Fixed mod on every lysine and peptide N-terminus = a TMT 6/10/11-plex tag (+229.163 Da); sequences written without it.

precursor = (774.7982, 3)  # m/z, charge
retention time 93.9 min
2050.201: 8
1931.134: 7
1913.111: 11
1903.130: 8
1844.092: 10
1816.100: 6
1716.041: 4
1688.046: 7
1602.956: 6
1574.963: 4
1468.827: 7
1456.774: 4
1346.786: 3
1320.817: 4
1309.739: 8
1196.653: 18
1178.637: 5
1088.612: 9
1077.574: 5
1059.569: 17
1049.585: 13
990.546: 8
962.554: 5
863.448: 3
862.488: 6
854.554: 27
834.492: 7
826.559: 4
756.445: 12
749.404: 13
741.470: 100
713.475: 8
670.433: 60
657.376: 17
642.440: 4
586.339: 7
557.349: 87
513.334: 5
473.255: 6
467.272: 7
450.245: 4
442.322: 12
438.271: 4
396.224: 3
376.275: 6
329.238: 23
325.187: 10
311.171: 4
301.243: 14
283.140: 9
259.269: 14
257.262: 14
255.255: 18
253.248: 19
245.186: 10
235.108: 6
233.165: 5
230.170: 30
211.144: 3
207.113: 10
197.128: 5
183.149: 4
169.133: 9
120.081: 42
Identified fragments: {"immonium F": 120.08, "internal PV-CO": 169.13, "internal IP-CO": 183.15, "internal PV": 197.13, "internal SF-CO": 207.11, "internal IP": 211.14, "cleaved tag": 230.17, "internal SF": 235.11, "y2": 245.19, "internal PGQ": 283.14, "a1": 301.24, "internal PVN": 311.17, "b1": 329.24, "internal PGQL": 396.22, "b2": 442.32, "internal PVNR": 467.27, "b3": 557.35, "a4": 642.44, "b4": 670.43, "a5": 713.48, "b5": 741.47, "a6": 826.56, "b6": 854.55, "b10": 1320.82, "y13": 1468.83, "a13": 1574.96, "b13": 1602.96, "a14": 1688.05, "b14": 1716.04, "a15": 1816.10, "b15": 1844.09, "a16": 1903.13, "b16-H2O": 1913.11, "b16": 1931.13}
Leading candidate: VLDLAIPVNRPGQLQSFLL
Estimated probability: 0.50
Could also be: VLDLAIPVNRPGQIQSFLL [0.50]
The sequence fits with Ile and with Leu.
Neutral mass: 2321.373 Da

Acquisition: The sample is from Lathyrus oleraceus subsp. oleraceus. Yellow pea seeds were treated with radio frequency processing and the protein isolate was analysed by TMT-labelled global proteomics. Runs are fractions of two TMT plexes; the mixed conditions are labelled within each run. Recorded for this sample: material: seed protein isolate. Proteolytic enzyme: trypsin. Spectrometer: Q Exactive.